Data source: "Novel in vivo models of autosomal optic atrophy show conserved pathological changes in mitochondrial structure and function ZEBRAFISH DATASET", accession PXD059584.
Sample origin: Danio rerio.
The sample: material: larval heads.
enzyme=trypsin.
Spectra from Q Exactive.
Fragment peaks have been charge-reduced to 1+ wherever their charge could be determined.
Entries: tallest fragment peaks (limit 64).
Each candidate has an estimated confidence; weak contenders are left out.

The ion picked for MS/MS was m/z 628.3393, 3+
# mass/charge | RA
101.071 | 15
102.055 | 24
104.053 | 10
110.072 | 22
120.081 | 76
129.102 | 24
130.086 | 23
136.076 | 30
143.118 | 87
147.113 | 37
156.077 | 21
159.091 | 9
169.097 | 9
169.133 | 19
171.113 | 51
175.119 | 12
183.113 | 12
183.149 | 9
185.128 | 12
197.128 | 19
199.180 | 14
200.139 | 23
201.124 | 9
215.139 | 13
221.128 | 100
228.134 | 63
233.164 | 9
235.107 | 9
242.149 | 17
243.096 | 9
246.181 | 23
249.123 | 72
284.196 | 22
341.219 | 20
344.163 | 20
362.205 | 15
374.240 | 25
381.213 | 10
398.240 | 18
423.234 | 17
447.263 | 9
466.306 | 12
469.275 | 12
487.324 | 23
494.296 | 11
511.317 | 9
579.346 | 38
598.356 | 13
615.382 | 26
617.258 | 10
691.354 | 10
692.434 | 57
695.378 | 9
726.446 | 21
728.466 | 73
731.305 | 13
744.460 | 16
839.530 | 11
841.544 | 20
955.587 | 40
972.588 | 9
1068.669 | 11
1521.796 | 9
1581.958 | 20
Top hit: TFLPVM[Oxidation]SGENVLSFVVK
Match probability: 90%
Alternatives: -
Mods: oxidation on M6; Formula: C87H139N19O25S; Theoretical neutral mass: 1881.9910 Da; Backbone bonds with an ion: 6 of 16; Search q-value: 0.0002; Neutral mass: 1881.996 Da; Residues the ladder does not order: T1-F2, P4-V11, S13-V15
Peaks accounted for:
mz,ion
221.128,a2
120.081,Imm-F
249.123,b2
692.434,y6
579.346,y5
147.113,y1
129.102,y1-H2O
102.055,Imm-E
130.086,y1-NH3
246.181,y2
344.163,internal PVM[Oxidation]
362.205,b3
104.053,Imm-M
617.258,internal PVM[Oxidation]SGE
1521.796,y14
447.263,internal VLSF